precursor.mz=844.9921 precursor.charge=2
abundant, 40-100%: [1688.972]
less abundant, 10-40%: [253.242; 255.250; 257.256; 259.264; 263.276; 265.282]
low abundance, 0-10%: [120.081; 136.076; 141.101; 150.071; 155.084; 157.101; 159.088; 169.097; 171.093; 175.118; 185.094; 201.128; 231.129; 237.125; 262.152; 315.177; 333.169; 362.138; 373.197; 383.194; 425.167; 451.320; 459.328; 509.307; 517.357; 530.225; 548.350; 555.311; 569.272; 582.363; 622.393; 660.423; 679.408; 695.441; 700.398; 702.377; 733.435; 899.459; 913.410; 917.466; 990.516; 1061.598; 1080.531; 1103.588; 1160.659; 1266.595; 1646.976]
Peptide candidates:
1) [+304.2071]-ELLITDLLPDSR: highly likely, 90%
Chemical formula: C69[13C]7H130N16[15N]2O24 | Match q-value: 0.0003 | Stretches of unproven order: E1-L3, I4-D6, L7-D10
Assigned peaks: 175.118 = y1, 262.152 = y2, 700.398 = y6, 660.423 = b3, 899.459 = y8-NH3, 1688.972 = precursor

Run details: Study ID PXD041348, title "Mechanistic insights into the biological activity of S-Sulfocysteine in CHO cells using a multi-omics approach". The sample was obtained from Cricetulus griseus. Recorded for this sample: run type: fraction series; strain: CHO-K1 GS; material: cells; extract: tryptic peptides, high pH reversed-phase fraction; fraction: fraction 3. Peptides were generated by digestion with trypsin. Analysis was carried out on timsTOF Pro.